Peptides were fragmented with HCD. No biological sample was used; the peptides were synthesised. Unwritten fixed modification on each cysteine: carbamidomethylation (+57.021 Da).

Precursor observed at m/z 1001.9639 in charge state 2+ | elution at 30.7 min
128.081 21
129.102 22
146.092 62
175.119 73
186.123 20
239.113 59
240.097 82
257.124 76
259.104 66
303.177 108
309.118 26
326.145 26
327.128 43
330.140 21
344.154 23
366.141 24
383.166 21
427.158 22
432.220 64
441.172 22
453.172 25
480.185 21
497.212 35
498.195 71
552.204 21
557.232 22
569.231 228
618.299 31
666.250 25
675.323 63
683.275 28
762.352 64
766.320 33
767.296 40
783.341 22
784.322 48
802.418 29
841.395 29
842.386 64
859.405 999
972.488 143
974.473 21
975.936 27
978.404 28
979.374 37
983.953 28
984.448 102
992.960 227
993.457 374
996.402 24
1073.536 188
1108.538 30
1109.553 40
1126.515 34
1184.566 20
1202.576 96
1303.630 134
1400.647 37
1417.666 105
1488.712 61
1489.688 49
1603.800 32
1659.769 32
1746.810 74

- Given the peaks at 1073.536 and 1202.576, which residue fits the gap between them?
  It works out to 129.040, which fits glutamate (E) (residue mass 129.043).

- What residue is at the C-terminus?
  R = arginine.

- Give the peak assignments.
  175.12 -> y1 +R, 303.18 -> y2 +Q, 432.22 -> y3 +E, 618.30 -> y4 +W, 675.32 -> y5 +G, 762.35 -> y6 +S, 859.41 -> y7 +P, 972.49 -> y8 +L, 1073.54 -> y9 +T, 1202.58 -> y10 +E, 1303.63 -> y11 +T, 1417.67 -> y12 +N, 1488.71 -> y13 +A, 1659.77 -> y15 +GN, 1746.81 -> y16 +S, 257.12 -> b2 +QQ, 344.15 -> b3 +S, 841.40 -> y7-H2O, 842.39 -> y7-NH3, 1184.57 -> y10-H2O, 1400.65 -> y12-NH3, 239.11 -> b2-H2O, 240.10 -> b2-NH3, 326.15 -> b3-H2O, 327.13 -> b3-NH3, 383.17 -> b4-H2O, 497.21 -> b5-H2O, 498.20 -> b5-NH3, 569.23 -> b6-NH3, 683.28 -> b7-NH3, 783.34 -> b8-H2O, 784.32 -> b8-NH3, 1126.52 -> b11-H2O, 992.96 -> precursor-H2O^2, 993.46 -> precursor-NH3^2, 259.10 -> int(SGN), 330.14 -> int(SGNA), 557.23 -> int(PSGWE)

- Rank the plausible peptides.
  QQSGNANTETLPSGWEQR
Reliability: very high, 99%
Could also be: -

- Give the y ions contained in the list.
  y1, y2, y3, y4, y5, y6, y7, y8, y9, y10, y11, y12, y13, y15 and y16.

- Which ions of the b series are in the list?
  b2 and b3.

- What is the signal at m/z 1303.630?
  The ion at m/z 1303.630 is y11, corresponding to the last 11 residues (TETLPSGWEQR), charge 1+.